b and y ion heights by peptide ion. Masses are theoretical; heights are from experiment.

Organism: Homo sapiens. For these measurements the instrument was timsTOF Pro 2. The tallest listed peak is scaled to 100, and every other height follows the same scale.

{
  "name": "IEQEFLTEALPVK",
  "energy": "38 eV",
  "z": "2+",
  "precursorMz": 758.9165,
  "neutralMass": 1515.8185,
  "msms": {"760.388": [100, "b6"],"757.445": [89, "y7"],"870.529": [82, "y8"],"371.193": [56, "b3"],"456.318": [55, "y4"],"1274.699": [55, "y11"],"527.355": [55, "y5"],"1146.641": [48, "y10"],"656.398": [48, "y6"],"243.134": [47, "b2"],"343.234": [44, "y3"],"500.235": [42, "b4"],"1403.742": [38, "y12"],"861.435": [37, "b7"],"990.478": [35, "b8"],"1174.599": [26, "b10"],"1017.598": [24, "y9"],"1061.515": [22, "b9"],"647.304": [20, "b5"],"1370.720": [18, "b12"]}
}

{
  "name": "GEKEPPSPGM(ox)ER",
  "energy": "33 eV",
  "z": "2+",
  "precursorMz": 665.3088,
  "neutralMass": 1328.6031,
  "msms": {"315.166": [100, "b3"],"789.356": [74, "y7"],"444.209": [64, "b4"],"886.409": [61, "y8"],"822.399": [57, "b8"],"1015.451": [54, "y9"],"605.271": [39, "y5"]}
}

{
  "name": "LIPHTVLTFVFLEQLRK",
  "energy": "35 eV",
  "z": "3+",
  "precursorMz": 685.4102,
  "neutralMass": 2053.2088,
  "msms": {"933.552": [100, "y7"],"797.472": [83, "y13++"],"1022.603": [79, "b9"],"634.874": [76, "b11++"],"544.357": [63, "y4"],"866.001": [63, "y14++"],"697.414": [60, "y11++"],"746.948": [59, "y12++"],"324.228": [52, "b3"],"673.399": [46, "y5"],"786.483": [45, "y6"],"1121.672": [45, "b10"],"416.298": [44, "y3"],"1179.688": [39, "y9"],"914.528": [32, "y15++"],"1032.620": [28, "y8"]}
}

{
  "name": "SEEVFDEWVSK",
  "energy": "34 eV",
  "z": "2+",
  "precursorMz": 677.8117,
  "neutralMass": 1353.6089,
  "msms": {"346.124": [100, "b3"],"1009.499": [80, "y8"],"763.362": [77, "y6"],"648.335": [64, "y5"],"519.293": [61, "y4"],"910.430": [59, "y7"],"445.193": [53, "b4"],"836.331": [44, "b7"],"1138.542": [40, "y9"],"217.082": [38, "b2"],"1022.410": [24, "b8"]}
}

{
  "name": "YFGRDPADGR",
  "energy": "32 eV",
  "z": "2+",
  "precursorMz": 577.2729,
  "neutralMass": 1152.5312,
  "msms": {"639.289": [100, "b5"],"232.140": [81, "y2"],"515.257": [66, "y5"],"922.405": [66, "b8"],"311.139": [60, "b2"],"524.262": [50, "b4"],"630.284": [45, "y6"]}
}

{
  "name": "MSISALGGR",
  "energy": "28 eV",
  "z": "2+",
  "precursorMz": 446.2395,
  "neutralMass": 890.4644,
  "msms": {"560.315": [100, "y6"],"673.399": [71, "y7"],"402.246": [60, "y4"],"473.283": [46, "y5"],"332.164": [44, "b3"]}
}

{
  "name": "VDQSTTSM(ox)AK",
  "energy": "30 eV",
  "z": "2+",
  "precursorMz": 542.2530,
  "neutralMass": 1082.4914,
  "msms": {"452.217": [100, "y4"],"343.161": [61, "b3"],"937.393": [45, "b9"],"984.430": [41, "y9"],"654.313": [30, "y6"],"869.403": [30, "y8"],"741.345": [25, "y7"],"430.193": [18, "b4"],"553.265": [17, "y5"]}
}

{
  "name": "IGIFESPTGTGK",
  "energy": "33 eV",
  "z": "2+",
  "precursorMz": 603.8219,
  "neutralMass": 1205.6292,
  "msms": {"923.447": [100, "y9"],"1093.552": [36, "y11"],"1060.531": [26, "b11"],"1036.531": [25, "y10"],"284.197": [25, "b3"],"431.265": [21, "b4"]}
}

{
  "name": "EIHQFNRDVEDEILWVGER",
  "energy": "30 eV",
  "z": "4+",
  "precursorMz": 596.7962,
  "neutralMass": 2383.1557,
  "msms": {"646.331": [100, "y5"],"756.839": [89, "b12++"],"813.381": [88, "b13++"],"759.415": [84, "y6"],"692.318": [81, "b11++"],"634.805": [78, "b10++"],"460.251": [68, "y4"],"869.923": [50, "b14++"],"361.183": [29, "y3"],"1040.491": [28, "b8"]}
}

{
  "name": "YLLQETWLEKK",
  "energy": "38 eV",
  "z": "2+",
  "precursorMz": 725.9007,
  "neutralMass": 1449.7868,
  "msms": {"1061.563": [100, "y8"],"1174.647": [84, "y9"],"804.461": [70, "y6"],"933.504": [62, "y7"],"277.155": [51, "b2"],"518.297": [49, "b4"],"275.208": [48, "y2"],"404.250": [40, "y3"],"1047.551": [40, "b8"],"390.239": [40, "b3"],"703.414": [36, "y5"],"517.334": [30, "y4"],"1176.594": [29, "b9"],"647.340": [25, "b5"],"1287.731": [20, "y10"],"934.467": [15, "b7"]}
}

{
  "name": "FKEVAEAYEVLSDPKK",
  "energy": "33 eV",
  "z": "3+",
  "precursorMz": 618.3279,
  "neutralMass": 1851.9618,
  "msms": {"575.311": [100, "y10++"],"583.790": [96, "b10++"],"915.515": [90, "y8"],"1279.657": [84, "b11"],"405.213": [74, "b3"],"775.398": [69, "b7"],"687.404": [68, "y6"],"574.320": [67, "y5"],"704.361": [66, "b6"],"786.472": [65, "y7"],"938.462": [65, "b8"],"789.888": [56, "b14++"],"1278.658": [48, "y11"],"575.319": [44, "b5"],"789.406": [42, "y14++"],"372.261": [39, "y3"],"1067.504": [37, "b9"],"504.282": [24, "b4"],"1166.573": [23, "b10"]}
}

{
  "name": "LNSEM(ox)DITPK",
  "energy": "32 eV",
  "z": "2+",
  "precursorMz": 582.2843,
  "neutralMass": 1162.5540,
  "msms": {"458.297": [100, "y4"],"573.324": [81, "y5"],"720.360": [66, "y6"],"936.434": [61, "y8"],"920.403": [54, "b8"],"849.402": [48, "y7"],"1050.477": [30, "y9"]}
}